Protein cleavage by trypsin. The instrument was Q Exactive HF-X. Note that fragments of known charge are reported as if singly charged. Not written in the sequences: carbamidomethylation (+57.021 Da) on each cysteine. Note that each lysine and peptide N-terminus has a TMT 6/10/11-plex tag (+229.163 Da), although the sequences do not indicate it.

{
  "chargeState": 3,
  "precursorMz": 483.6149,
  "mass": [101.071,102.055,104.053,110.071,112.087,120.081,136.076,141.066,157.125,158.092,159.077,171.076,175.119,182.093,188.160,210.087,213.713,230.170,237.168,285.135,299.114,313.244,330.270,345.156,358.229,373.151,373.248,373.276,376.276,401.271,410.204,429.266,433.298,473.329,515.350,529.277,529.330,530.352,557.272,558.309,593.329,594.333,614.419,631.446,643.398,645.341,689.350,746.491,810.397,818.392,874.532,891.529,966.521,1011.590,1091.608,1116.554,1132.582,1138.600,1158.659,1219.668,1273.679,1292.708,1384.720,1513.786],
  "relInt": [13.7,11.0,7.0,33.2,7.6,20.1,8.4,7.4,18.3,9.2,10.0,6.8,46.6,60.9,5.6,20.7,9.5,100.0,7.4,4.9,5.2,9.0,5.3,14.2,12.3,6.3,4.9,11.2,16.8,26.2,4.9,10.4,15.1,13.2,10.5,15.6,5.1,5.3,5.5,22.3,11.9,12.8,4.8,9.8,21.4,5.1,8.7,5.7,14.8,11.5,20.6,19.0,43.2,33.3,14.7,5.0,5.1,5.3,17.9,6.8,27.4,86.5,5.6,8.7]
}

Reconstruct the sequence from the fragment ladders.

For the precursor at m/z 483.6149 in charge state 3+, the neutral mass is 1447.823 Da.

y series read C-terminus first; origin at water plus a proton (19.018):
y1 175.119: +156.101 = R
y3 631.446: +456.327 = a mass that would fit K(+229.16) + V
y5 891.529: +260.083 = a mass that would fit E + M
y7 1091.608: +200.079 = a mass that would fit A + E
Remaining mass between the last y ion and MH+: 357.22 = Q with the terminal +229.16

b ladder, starting at 1.007 for a proton, read from the N-terminus:
b1 358.229: +357.222 = Q with the terminal +229.16
b2 429.266: +71.037 = A
b3 558.309: +129.043 = E
b4 689.350: +131.041 = M
b5 818.392: +129.042 = E
MH+ less water exceeds the last b ion by 612.43, corresponding to a gap, left open

These singly charged ions give only part of the sequence: QAEME[456.327]R.

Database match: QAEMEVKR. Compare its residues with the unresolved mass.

456.327 Da is VK[+229.1629], whose residues add up to 456.326.
The peptide's calculated mass is 1447.822 Da.

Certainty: 99%
Explained peaks: 175.119 (y1), 631.446 (y3), 891.529 (y5), 1091.608 (y7), 358.229 (b1), 429.266 (b2), 558.309 (b3), 689.350 (b4), 818.392 (b5), 158.092 (y1-NH3), 515.350 (y2-NH3), 614.419 (y3-NH3), 401.271 (a2), 101.071 (immonium Q), 102.055 (immonium E), 104.053 (immonium M), 112.087 (immonium R-NH3), 230.170 (intact tag)